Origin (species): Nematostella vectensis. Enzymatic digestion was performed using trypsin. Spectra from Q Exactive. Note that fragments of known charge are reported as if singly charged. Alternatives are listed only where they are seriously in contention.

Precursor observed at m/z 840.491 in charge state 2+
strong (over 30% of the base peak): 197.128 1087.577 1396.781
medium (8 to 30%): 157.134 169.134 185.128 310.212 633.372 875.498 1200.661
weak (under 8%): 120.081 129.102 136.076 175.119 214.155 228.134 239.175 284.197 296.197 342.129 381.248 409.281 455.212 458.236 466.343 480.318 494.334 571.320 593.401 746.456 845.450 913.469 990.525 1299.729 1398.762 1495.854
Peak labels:
120.081,imm(F)
157.134,a2
169.134,internal VP-CO
175.119,y1
185.128,b2
197.128,internal VP
284.197,b3
296.197,internal VPV
310.212,internal LVP
342.129,internal PDE
381.248,b4
409.281,internal LVPV
455.212,internal LPDE
480.318,b5
593.401,b6
633.372,y5
746.456,y6
875.498,y7
990.525,y8
1087.577,y9
1200.661,y10
1299.729,y11
1396.781,y12
1495.854,y13
Proposed sequence: ALVPVLPDELPFTLR
Conf.: almost certain
PTMs: none
Calculated monoisotopic mass: 1678.9658 Da
Intensity explained: 93%
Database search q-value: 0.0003
Source protein: polyribonucleotide nucleotidyltransferase (NEMVEDRAFT_v1g30443, A7RP27)
Protein's organism: Nematostella vectensis
Precursor neutral mass: 1678.967 Da
Stretches of unproven order: A1-L2, P11-L14